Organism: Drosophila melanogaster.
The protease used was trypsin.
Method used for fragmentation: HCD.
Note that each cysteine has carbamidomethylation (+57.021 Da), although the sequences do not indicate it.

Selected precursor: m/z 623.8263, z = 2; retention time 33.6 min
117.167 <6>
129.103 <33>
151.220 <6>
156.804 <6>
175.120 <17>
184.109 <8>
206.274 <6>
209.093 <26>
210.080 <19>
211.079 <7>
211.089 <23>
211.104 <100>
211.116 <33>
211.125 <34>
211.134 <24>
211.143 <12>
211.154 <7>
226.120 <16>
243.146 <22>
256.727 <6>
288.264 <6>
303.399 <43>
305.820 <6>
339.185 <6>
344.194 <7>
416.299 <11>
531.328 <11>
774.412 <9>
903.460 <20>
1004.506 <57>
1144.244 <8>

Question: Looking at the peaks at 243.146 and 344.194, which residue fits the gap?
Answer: Gap 101.048: threonine (T), residue mass 101.048.

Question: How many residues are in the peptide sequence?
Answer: 10 residues long.

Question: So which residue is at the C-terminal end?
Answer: Arginine, written R.

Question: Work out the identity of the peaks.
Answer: y1 175.120; y3 416.299; y4 531.328; y6 774.412; y7 903.460; y8 1004.506; b2 243.146; b3 344.194; b2-NH3 226.120

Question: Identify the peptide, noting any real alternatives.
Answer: NKTEQDDIKR 0.99